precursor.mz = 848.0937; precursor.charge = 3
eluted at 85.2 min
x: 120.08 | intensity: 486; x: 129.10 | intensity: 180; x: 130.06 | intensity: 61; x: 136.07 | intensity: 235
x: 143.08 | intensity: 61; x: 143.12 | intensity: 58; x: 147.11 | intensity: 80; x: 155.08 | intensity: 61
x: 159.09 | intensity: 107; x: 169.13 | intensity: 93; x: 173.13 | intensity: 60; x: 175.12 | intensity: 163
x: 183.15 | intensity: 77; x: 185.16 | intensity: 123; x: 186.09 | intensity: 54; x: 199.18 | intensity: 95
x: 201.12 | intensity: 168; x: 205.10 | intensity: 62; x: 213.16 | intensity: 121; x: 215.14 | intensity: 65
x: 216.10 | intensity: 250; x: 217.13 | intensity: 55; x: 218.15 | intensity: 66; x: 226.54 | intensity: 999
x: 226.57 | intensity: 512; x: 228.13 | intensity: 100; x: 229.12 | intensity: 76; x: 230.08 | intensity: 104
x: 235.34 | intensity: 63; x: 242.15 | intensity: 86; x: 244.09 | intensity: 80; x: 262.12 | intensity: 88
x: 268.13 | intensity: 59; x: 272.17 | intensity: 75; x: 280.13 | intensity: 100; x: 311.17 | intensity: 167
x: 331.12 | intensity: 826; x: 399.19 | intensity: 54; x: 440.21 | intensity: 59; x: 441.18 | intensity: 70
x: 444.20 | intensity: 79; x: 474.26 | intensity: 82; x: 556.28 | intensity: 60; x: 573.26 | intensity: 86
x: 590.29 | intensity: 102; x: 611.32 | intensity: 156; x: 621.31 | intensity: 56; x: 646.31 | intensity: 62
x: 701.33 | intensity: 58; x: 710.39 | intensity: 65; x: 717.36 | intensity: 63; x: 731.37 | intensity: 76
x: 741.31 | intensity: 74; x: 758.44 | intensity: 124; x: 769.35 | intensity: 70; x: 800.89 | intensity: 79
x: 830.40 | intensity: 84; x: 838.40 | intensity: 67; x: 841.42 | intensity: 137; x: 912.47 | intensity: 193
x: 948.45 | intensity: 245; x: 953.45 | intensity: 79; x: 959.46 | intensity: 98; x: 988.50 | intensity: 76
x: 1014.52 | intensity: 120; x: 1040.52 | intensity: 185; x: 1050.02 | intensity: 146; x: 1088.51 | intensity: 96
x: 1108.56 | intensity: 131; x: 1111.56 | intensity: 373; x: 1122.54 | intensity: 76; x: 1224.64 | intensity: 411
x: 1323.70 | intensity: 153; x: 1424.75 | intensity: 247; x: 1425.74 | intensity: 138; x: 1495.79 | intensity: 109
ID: TNDIAGDGTTTATVLAQAMVHEGLR
Certainty: very strong, 99%
Competing matches: n/a
Intensity explained: 36%; Bond coverage: 15 of 24; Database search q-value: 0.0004; Order not fixed by the main ion series: T1-N2, A5-T11, E22-L24
Interpreted peaks: 175.12 -> y(1), 216.10 -> b(2), 230.08 -> internal-GDG, 242.15 -> internal-IAG, 244.09 -> internal-AGD, 331.12 -> b(3), 444.20 -> b(4), 474.26 -> y(4), 556.28 -> y(10)++, 611.32 -> y(5), 710.39 -> y(6), 841.42 -> y(7), 912.47 -> y(8), 1040.52 -> y(9), 1050.02 -> y(21)++, 1111.56 -> y(10), 1224.64 -> y(11), 1323.70 -> y(12), 1424.75 -> y(13), 1495.79 -> y(14)

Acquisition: Sample conditions: material: tomb wall material. The protein sample was treated with trypsin for digestion. Instrument used: Orbitrap Exploris 480.